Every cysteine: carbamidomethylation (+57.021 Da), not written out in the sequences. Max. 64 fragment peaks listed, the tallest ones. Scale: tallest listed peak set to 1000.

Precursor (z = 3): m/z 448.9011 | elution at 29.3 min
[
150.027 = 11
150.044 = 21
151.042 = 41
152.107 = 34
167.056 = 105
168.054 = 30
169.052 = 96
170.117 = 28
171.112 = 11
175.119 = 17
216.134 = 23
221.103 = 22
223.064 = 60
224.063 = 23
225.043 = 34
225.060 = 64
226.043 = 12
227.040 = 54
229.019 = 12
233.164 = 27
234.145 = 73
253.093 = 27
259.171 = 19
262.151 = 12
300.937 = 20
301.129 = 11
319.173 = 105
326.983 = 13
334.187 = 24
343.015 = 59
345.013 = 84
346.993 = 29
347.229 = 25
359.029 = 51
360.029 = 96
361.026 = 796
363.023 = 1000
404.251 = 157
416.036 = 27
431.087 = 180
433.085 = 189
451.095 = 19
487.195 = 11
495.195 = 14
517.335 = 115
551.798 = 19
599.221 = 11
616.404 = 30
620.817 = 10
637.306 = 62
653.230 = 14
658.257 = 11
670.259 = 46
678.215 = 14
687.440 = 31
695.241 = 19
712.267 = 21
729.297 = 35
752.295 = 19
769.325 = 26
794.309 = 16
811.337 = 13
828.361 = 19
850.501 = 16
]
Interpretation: NQDHYAVLGLSK (confidence 0.90)
Mods: none; Molecular formula: C59H93N17O19; Intensity explained: 14%; Precursor neutral mass: 1343.681 Da; Order taken from the database: N1-Q2, D3-H4, S11-K12
Peak identities:
  216.134 y2-H2O+
  234.145 y2+
  259.171 y5++
  347.229 y3+
  404.251 y4+
  495.195 b4+
  517.335 y5+
  551.798 y10++
  616.404 y6+
  658.257 b5+
  687.440 y7+
  712.267 b6-NH3+
  729.297 b6+
  811.337 b7-NH3+
  828.361 b7+
  850.501 y8+

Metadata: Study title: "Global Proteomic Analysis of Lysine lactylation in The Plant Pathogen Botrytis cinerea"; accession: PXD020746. Recorded for this sample: organism: Botrytis cinerea; strain: B05.10; material: mycelium; genotype: wild type; medium: YEPD; extract: anti-lactyllysine enriched tryptic peptides. The protease used was trypsin. Instrument: Q Exactive HF (fragmentation by HCD).